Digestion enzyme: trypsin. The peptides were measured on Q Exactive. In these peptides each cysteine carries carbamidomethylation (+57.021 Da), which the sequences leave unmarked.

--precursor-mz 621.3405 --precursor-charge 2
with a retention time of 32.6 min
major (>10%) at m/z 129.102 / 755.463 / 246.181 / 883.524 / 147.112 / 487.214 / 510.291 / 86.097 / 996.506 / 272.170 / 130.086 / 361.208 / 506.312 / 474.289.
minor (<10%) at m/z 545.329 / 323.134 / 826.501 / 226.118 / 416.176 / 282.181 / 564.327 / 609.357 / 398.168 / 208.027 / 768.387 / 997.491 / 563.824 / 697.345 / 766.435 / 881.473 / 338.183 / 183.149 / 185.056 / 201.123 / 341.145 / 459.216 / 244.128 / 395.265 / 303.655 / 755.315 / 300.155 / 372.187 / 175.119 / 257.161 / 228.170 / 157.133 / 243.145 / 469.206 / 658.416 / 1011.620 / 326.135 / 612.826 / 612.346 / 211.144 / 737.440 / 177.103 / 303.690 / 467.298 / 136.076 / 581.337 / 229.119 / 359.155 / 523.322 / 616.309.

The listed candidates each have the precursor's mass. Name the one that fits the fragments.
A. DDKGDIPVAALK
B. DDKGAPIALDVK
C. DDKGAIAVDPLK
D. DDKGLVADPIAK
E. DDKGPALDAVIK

B, DDKGAPIALDVK. How many b and y ions match? 8 for A, 19 for B, 10 for C, 8 for D and 11 for E.

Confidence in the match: 99%
Ions assigned: 86.097: imm(L/I), 129.102: y1-H2O, 130.086: y1-NH3, 147.112: y1, 183.149: int PI-CO, 201.123: int LD-CO, 211.144: int PI, 226.118: int GAP, 228.170: y2-H2O, 229.119: int LD, 244.128: int DK, 246.181: y2, 257.161: int KGA, 282.181: int API, 300.155: int ALD, 341.145: b3-H2O, 359.155: b3, 361.208: y3, 372.187: int DKGA, 395.265: int PIAL, 398.168: b4-H2O, 416.176: b4, 459.216: a5, 469.206: b5-H2O, 474.289: y4, 487.214: b5, 506.312: y10^2, 510.291: int PIALD, 545.329: y5, 563.824: y11^2, 564.327: y11^2+i, 609.357: int PIALDV, 612.826: precursor-NH3^2, 658.416: y6, 697.345: b7, 755.463: y7, 768.387: b8, 826.501: y8, 881.473: b9, 883.524: y9, 996.506: b10, 1011.620: y10